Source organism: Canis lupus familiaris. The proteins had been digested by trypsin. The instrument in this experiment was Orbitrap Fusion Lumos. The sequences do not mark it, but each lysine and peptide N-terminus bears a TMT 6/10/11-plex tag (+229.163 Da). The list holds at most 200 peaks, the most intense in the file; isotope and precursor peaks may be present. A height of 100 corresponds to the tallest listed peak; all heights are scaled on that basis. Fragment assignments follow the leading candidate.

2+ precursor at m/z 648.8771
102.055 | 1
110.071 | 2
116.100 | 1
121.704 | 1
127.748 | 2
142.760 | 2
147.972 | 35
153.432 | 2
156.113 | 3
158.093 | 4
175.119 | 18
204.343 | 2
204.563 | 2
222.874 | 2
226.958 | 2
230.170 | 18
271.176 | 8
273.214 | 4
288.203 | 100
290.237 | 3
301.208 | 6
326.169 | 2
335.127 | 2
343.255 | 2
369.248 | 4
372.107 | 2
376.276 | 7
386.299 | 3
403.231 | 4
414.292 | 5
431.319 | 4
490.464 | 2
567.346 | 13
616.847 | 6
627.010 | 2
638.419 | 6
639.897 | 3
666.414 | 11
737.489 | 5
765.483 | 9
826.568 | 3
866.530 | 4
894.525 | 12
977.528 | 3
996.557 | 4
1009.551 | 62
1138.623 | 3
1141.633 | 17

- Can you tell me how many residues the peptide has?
  It has 9 residues.

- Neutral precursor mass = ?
  Take the m/z, subtract 1.00728, multiply what remains by 2, and you get 1295.740 Da.

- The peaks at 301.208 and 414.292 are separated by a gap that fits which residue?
  The two peaks differ by 113.084; this matches leucine or isoleucine (L/I), residue mass 113.084.

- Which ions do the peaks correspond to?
  175.119 y1+, 288.203 y2+, 403.231 y3+, 996.557 y8+, 301.208 b1+, 414.292 b2+, 567.346 b3+, 666.414 b4+, 765.483 b5+, 894.525 b6+, 1009.551 b7+, 158.093 y1-NH3+, 271.176 y2-NH3+, 273.214 a1+, 386.299 a2+, 638.419 a4+, 737.489 a5+, 866.530 a6+, 102.055 immonium E, 110.071 immonium H, 230.170 cleaved tag

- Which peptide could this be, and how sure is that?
  ALH[+15.9949]VVEDLR
Confidence: high, 90%
Next best: none

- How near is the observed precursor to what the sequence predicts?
  Calculated m/z: 648.8773; error: -0.3 ppm.

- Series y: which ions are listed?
  y1, y2, y3 and y8.

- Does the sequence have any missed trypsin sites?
  The peptide contains none.

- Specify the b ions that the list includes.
  b1, b2, b3, b4, b5, b6 and b7.